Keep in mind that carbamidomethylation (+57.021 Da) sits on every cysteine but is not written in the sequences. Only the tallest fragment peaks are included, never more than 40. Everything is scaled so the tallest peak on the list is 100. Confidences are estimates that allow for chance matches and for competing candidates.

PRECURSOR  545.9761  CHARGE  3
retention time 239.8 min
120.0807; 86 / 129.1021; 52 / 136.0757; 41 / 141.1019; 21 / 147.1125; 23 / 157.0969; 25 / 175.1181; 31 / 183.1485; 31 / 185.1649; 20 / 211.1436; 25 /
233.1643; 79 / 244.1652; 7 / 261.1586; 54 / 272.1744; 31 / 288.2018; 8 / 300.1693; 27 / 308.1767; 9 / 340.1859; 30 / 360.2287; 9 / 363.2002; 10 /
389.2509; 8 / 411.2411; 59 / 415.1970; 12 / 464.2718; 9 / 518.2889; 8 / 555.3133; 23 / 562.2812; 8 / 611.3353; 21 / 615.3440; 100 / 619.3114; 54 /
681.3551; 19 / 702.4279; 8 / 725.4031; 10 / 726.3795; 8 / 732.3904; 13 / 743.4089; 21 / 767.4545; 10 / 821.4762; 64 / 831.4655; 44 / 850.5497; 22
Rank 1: VNGAPLELVQPETLR [0.99]
Modifications: none
Formula: C72H122N20O23
Calculated monoisotopic mass: 1634.8992 Da
Precursor mass error: +4.5 ppm
Intensity explained: 23%
Protein: Small ribosomal subunit protein uS9 (TRIADDRAFT_35244, B3RL04)
Order taken from the database: V1-E7, L8-V9
Explained peaks:
120.0807; 86 unassigned / 129.1021; 52 unassigned / 136.0757; 41 unassigned / 141.1019; 21 unassigned / 147.1125; 23 unassigned / 157.0969; 25 unassigned / 175.1181; 31 y1+ / 183.1485; 31 unassigned / 185.1649; 20 unassigned / 211.1436; 25 unassigned /
233.1643; 79 unassigned / 244.1652; 7 unassigned / 261.1586; 54 unassigned / 272.1744; 31 unassigned / 288.2018; 8 y2+ / 300.1693; 27 unassigned / 308.1767; 9 y5++ / 340.1859; 30 PLE internal / 360.2287; 9 unassigned / 363.2002; 10 y6-H2O++ /
389.2509; 8 y3+ / 411.2411; 59 unassigned / 415.1970; 12 unassigned / 464.2718; 9 unassigned / 518.2889; 8 y4+ / 555.3133; 23 unassigned / 562.2812; 8 unassigned / 611.3353; 21 unassigned / 615.3440; 100 y5+ / 619.3114; 54 unassigned /
681.3551; 19 b7+ / 702.4279; 8 unassigned / 725.4031; 10 y6-H2O+ / 726.3795; 8 y6-NH3+ / 732.3904; 13 unassigned / 743.4089; 21 y6+ / 767.4545; 10 unassigned / 821.4762; 64 unassigned / 831.4655; 44 unassigned / 850.5497; 22 unassigned

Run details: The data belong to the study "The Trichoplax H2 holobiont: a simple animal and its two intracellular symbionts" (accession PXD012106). Derived from Trichoplax sp. H2. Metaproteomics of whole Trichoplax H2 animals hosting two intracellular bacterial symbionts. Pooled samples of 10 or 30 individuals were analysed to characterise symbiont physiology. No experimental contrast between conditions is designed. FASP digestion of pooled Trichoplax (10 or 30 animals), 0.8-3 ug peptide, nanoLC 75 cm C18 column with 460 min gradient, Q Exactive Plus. Experimental condition: material: whole animals. Proteins were digested with trypsin. Ion dissociation was performed by HCD.